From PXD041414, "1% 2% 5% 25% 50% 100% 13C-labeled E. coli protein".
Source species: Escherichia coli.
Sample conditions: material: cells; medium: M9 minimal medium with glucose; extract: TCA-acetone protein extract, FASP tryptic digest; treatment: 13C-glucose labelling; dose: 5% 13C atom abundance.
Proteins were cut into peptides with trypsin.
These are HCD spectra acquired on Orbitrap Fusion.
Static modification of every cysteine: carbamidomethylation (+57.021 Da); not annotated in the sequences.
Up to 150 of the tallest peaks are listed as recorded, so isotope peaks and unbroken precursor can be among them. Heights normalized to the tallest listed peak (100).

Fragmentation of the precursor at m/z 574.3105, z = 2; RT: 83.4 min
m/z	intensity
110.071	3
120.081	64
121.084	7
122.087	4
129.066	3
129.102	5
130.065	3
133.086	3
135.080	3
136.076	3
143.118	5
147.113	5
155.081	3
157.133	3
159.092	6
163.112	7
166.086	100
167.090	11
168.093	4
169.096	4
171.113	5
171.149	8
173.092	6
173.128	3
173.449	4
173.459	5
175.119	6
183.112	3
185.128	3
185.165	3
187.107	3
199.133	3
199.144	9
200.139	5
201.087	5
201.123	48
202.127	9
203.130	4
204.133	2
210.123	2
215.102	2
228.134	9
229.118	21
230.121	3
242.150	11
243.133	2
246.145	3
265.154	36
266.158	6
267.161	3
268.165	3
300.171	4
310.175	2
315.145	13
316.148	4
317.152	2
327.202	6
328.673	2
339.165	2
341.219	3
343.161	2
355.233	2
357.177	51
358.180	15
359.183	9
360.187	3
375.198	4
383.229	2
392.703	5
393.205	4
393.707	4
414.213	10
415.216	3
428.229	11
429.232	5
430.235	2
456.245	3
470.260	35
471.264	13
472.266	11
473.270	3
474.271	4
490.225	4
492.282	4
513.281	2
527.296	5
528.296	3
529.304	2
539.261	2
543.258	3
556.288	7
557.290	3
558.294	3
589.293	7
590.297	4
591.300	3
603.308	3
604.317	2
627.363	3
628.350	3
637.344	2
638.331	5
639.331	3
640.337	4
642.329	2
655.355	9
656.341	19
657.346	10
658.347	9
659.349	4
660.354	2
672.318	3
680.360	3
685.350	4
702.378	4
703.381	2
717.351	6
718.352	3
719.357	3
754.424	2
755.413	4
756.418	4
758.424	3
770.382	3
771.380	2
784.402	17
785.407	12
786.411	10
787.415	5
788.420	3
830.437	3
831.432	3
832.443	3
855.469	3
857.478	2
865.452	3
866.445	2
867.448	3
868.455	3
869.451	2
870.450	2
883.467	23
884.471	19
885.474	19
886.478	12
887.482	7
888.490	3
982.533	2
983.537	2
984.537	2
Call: DIQLWQVVF - 0.99
Molecular formula: C56H82N12O14
Error: -0.8 ppm
Backbone bonds with an ion: 7 of 8
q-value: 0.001
Protein match: Cyclopropane-fatty-acyl-phospholipid synthase (cfa, P0A9H7)
Species: Escherichia coli
Measured neutral mass: 1146.606 Da
Residues whose order the peaks leave open: D1-I2
Peaks accounted for:
- 120.081: Imm-F
- 121.084: Imm-F iso1
- 159.092: Imm-W
- 166.086: y1
- 167.090: y1 iso1
- 171.149: internal-VV-CO
- 199.144: internal-VV
- 200.139: internal-QV-CO
- 201.123: a2
- 202.127: a2 iso1
- 228.134: internal-QV
- 229.118: b2
- 230.121: b2 iso1
- 242.150: internal-IQ
- 265.154: y2
- 266.158: y2 iso1
- 300.171: internal-LW
- 315.145: internal-WQ
- 316.148: internal-WQ iso1
- 327.202: internal-QVV
- 339.165: b3-H2O
- 355.233: internal-IQL
- 357.177: b3
- 358.180: b3 iso1
- 414.213: internal-WQV
- 415.216: internal-WQV iso1
- 428.229: internal-QLW
- 429.232: internal-QLW iso1
- 430.235: internal-QLW iso2
- 470.260: b4
- 471.264: b4 iso1
- 474.271: y4-H2O
- 492.282: y4
- 513.281: internal-WQVV
- 527.296: internal-LWQV
- 528.296: internal-LWQV iso1
- 556.288: internal-QLWQ
- 557.290: internal-QLWQ iso1
- 638.331: b5-H2O
- 639.331: b5-H2O iso1
- 656.341: b5
- 657.346: b5 iso1
- 784.402: b6
- 785.407: b6 iso1
- 786.411: b6 iso2
- 787.415: b6 iso3
- 855.469: a7
- 865.452: b7-H2O
- 866.445: b7-NH3
- 883.467: b7
- 884.471: b7 iso1
- 885.474: b7 iso2
- 886.478: b7 iso3
- 982.533: b8
- 983.537: b8 iso1
- 984.537: b8 iso2